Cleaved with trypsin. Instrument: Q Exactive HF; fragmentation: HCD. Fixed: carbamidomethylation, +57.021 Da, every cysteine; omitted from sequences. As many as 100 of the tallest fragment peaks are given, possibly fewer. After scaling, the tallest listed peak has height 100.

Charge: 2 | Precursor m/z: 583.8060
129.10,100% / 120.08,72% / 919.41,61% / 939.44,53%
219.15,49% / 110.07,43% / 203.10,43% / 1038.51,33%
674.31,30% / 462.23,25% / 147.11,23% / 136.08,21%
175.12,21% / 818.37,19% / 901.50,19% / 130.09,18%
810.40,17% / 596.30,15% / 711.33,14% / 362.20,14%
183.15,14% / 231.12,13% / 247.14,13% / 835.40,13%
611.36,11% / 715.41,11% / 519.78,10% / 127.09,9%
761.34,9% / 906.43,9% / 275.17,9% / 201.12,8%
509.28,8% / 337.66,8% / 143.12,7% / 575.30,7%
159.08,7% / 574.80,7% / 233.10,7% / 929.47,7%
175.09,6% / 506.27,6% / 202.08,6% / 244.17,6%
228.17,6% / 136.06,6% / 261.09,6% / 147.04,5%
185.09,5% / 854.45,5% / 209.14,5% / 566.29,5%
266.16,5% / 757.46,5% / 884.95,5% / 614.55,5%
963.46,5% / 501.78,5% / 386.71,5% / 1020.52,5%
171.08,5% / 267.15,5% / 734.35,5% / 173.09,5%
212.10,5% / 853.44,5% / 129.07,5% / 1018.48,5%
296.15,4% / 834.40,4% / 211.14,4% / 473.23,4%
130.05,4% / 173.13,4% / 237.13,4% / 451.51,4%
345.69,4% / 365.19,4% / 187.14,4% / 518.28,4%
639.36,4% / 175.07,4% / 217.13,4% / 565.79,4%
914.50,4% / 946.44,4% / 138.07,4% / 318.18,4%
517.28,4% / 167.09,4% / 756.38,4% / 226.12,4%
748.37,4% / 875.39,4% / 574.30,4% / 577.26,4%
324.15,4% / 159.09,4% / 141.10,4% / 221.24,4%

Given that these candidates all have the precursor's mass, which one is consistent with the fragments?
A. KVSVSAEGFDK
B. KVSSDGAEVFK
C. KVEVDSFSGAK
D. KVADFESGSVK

(C)
In terms of matched b and y ions, the counts are 4 for A, 4 for B, 10 for C and 5 for D.

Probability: 99%
Assignments: 120.08 immonium F, 129.10 y1-H2O, 130.09 y1-NH3, 147.11 y1, 201.12 y2-NH3, 211.14 b2-NH3, 228.17 b2, 275.17 y3, 362.20 y4, 509.28 y5, 574.80 prec-H2O++, 575.30 prec-NH3++, 596.30 y6, 711.33 y7, 810.40 y8, 939.44 y9, 1038.51 y10